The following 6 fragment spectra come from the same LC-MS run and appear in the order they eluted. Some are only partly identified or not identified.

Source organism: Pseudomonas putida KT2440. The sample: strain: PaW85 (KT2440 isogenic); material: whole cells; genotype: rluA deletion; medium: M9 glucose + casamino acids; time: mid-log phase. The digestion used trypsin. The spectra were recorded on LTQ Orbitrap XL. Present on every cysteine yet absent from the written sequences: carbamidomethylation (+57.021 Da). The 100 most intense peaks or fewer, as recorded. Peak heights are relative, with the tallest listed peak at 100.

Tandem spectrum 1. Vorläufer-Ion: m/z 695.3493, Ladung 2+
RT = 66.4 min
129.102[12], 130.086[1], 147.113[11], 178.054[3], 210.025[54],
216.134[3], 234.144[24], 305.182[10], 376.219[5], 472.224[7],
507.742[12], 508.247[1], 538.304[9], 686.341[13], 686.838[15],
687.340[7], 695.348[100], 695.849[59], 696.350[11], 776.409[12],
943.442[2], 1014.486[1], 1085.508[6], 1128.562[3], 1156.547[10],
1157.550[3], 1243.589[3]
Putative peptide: QFRGYYQAAASK
Confidence: strong
Modifications: none
Elemental formula: C63H92N18O18
Calculated mass: 1388.6837 Da
Precursor mass error: +0.3 ppm
Bond coverage: 5 of 11
Protein: Small ribosomal subunit protein uS4 (rpsD, Q88QL2)
Position in protein: 71-82
Observed mass: 1388.684 Da
Fragment matches:
147.11  y1
234.14  y2
305.18  y3
376.22  y4
943.44  b7
472.22  b7 2+
1014.49  b8
507.74  b8 2+
1085.51  b9
1156.55  b10
1243.59  b11
129.10  y1-H2O
130.09  y1-NH3
216.13  y2-H2O
1128.56  a10
686.34  precursor-H2O 2+
686.84  precursor-NH3 2+
695.35  precursor 2+
508.25  b8 2+ iso1
687.34  precursor-NH3 2+ iso1
695.85  precursor 2+ iso1
696.35  precursor 2+ iso2
1157.55  b10 iso1

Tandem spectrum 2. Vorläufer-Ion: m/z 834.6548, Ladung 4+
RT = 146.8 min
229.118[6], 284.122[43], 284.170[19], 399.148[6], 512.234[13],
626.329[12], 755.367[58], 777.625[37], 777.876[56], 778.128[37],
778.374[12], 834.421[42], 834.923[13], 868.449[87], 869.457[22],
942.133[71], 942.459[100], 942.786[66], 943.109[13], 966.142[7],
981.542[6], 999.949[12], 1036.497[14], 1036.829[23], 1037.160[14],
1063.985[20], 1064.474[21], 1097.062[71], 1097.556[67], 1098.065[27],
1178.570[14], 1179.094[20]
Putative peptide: IDPDAPNEQYPVGERETVTDQLLEDQVHK
Confidence: strong
Modifications: none
Elemental formula: C143H223N39O53
Calculated mass: 3334.5953 Da
Precursor mass error: -1.6 ppm
Bond coverage: 9 of 28
Protein: NADH-quinone oxidoreductase subunit B (nuoB, Q88FH6)
Position in protein: 8-36
Observed mass: 3334.590 Da
Fragment matches:
284.17  y2
626.33  y5
755.37  y6
868.45  y7
981.54  y8
1097.06  y19 2+
1178.57  y20 2+
942.13  y24 3+
1036.50  y27 3+
777.63  y27 4+
229.12  b2
512.23  b5
284.12  internal-PDA
399.15  internal-DPDA
777.88  y27 4+ iso1
778.13  y27 4+ iso2
778.37  y27 4+ iso3
869.46  y7 iso1
1036.83  y27 3+ iso1
1037.16  y27 3+ iso2
1097.56  y19 2+ iso1
1098.07  y19 2+ iso2

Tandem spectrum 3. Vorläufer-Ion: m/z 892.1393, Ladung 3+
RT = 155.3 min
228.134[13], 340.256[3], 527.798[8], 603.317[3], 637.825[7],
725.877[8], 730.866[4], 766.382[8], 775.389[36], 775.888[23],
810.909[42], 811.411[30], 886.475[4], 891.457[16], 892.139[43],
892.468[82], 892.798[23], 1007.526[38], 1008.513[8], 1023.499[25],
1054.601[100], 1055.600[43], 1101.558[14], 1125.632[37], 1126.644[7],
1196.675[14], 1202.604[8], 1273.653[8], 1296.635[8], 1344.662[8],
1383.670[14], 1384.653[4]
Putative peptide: LGDLRVESHPTSWAAPNATLIGNVR
Confidence: weak
Observed mass: 2673.396 Da
Fragment matches:
1054.60  y10
527.80  y10 2+
1125.63  y11
1196.68  y12
1007.53  b9
603.32  b11 2+
775.39  b14 2+
810.91  b15 2+
637.83  b12-H2O 2+
730.87  b13-H2O 2+
766.38  b14-H2O 2+
892.14  precursor 3+
775.89  b14 2+ iso1
811.41  b15 2+ iso1
892.47  precursor 3+ iso1
892.80  precursor 3+ iso2
1055.60  y10 iso1
1126.64  y11 iso1

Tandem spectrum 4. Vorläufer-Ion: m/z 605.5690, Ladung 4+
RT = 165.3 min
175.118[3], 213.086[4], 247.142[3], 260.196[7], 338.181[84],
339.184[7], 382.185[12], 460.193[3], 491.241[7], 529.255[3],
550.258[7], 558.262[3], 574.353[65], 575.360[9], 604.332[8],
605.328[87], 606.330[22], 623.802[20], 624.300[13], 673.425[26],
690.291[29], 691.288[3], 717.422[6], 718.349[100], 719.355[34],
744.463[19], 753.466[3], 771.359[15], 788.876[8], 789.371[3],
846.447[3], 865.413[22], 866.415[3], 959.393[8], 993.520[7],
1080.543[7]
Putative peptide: ADAKGNVDLACDKFAVAVGSGILK
Confidence: strong
Modifications: only the fixed ones
Elemental formula: C105H175N29O34S
Calculated mass: 2418.2577 Da
Precursor mass error: -4.5 ppm
Bond coverage: 7 of 23
Protein: Transaldolase (tal, Q88KX1)
Position in protein: 57-80
Observed mass: 2418.247 Da
Fragment matches:
260.20  y2
574.35  y6
673.43  y7
744.46  y8
771.36  b8
558.26  b11 2+
788.88  b15 2+
1080.54  b22 2+
865.41  b17-NH3 2+
575.36  y6 iso1
789.37  b15 2+ iso1

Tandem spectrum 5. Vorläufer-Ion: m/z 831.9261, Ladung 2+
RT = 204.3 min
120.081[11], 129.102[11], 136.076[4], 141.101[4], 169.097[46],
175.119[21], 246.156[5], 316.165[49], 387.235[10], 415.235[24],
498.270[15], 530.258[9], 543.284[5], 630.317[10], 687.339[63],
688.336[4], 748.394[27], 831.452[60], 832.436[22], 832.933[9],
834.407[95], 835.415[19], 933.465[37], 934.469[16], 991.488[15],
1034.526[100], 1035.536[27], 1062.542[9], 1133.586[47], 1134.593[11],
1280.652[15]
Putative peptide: DVPAFVTVFGSPAEAR
Confidence: very strong
Modifications: none
Elemental formula: C76H115N19O23
Calculated mass: 1661.8413 Da
Precursor mass error: -2.2 ppm
Bond coverage: 10 of 15
Protein: Acyl-[acyl-carrier-protein]--UDP-N-acetylglucosamine O-acyltransferase (lpxA, Q88MG8)
Position in protein: 176-191
Observed mass: 1661.838 Da
Fragment matches:
175.12  y1
246.16  y2
543.28  y5
630.32  y6
687.34  y7
834.41  y8
933.47  y9
1034.53  y10
1133.59  y11
1280.65  y12
530.26  b5
141.10  internal-PA-CO
169.10  internal-PA
316.17  internal-PAF
415.24  internal-VPAF
120.08  immonium F
835.42  y8 iso1
934.47  y9 iso1
1035.54  y10 iso1
1134.59  y11 iso1

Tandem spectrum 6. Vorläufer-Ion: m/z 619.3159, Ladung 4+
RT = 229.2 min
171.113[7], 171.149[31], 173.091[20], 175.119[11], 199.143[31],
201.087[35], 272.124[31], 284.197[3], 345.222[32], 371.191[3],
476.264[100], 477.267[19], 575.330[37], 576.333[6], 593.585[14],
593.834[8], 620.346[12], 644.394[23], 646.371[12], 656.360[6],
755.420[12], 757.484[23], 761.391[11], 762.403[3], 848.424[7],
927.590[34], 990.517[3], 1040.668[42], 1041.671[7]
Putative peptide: AEAVADDETLDKLIAASDAVMVAR
Confidence: strong
Modifications: none
Elemental formula: C104H176N28O39S
Calculated mass: 2473.2370 Da
Precursor mass error: -1.0 ppm
Bond coverage: 11 of 23
Protein: Pyruvate kinase (pykA, Q88N54)
Position in protein: 225-248
Observed mass: 2473.234 Da
Fragment matches:
175.12  y1
345.22  y3
476.26  y4
575.33  y5
646.37  y6
761.39  y7
848.42  y8
990.52  y10
201.09  b2
272.12  b3
371.19  b4
173.09  a2
171.11  internal-AV
477.27  y4 iso1
576.33  y5 iso1
Looks chimeric with: VVLGLIVAEVVK (2+, m/z 619.91): b2 199.14, y6 644.39, y7 757.48, y9 927.59, y10 1040.67